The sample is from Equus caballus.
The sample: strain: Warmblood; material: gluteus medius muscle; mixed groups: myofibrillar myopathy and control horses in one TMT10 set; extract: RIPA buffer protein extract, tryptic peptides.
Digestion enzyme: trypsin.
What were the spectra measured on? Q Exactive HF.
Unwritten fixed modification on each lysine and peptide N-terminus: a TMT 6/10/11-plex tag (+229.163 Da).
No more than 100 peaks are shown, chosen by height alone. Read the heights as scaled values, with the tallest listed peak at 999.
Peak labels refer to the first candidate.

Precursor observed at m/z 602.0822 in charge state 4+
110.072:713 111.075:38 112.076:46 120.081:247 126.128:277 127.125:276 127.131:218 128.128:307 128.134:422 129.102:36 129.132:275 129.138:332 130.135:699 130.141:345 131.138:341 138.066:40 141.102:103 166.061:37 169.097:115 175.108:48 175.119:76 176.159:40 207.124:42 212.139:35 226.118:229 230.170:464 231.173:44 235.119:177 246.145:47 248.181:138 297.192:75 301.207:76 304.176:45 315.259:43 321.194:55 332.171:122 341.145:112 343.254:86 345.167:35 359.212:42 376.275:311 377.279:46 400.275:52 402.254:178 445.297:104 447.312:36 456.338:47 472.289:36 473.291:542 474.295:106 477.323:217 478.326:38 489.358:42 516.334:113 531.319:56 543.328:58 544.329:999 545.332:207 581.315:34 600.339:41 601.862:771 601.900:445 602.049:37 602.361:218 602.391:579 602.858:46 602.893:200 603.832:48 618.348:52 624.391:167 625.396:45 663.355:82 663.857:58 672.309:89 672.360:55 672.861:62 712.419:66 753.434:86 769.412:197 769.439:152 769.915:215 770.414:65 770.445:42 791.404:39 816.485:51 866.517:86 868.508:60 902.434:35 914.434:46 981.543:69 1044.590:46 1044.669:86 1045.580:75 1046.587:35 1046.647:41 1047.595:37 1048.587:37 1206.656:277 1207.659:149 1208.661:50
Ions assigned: 376.275 y1, 477.323 y2, 624.391 y3, 753.434 y4, 866.517 y5, 981.543 y6, 1206.656 y8, 603.832 y8^2+, 672.360 y9^2+, 769.412 y11^2+, 301.207 b1, 402.254 b2, 473.291 b3, 544.329 b4, 712.419 b6, 769.439 b7, 868.508 b8, 600.339 b11^2+, 663.355 y9-18^2+, 445.297 a3, 516.334 a4, 141.102 internal-AP-28, 169.097 internal-AP, 207.124 internal-PH-28, 226.118 internal-PQ, 235.119 internal-PH, 332.171 internal-PPH, 341.145 internal-PQD, 672.309 internal-PPHPQD, 110.072 Imm-H, 120.081 Imm-F, 230.170 intact tag, 126.128 reporter ion, 127.125 reporter ion, 127.131 reporter ion, 128.128 reporter ion, 128.134 reporter ion, 129.132 reporter ion, 129.138 reporter ion, 130.135 reporter ion, 130.141 reporter ion, 131.138 reporter ion, 111.075 Imm-H 13C, 231.173 intact tag 13C, 377.279 y1 13C, 474.295 b3 13C, 478.326 y2 13C, 545.332 b4 13C, 625.396 y3 13C, 663.857 y9-18^2+ 13C, 672.861 y9^2+ 13C, 769.915 y11^2+ 13C, 770.414 y11^2+ 13C2, 770.445 b7 13C, 1207.659 y8 13C, 1208.661 y8 13C2
Putative peptide: ATAAPAGVPPHPQDLEFTK (almost certain)
PTMs: only the fixed ones
Observed mass: 2404.300 Da
Stretches of unproven order: P5-A6, P12-Q13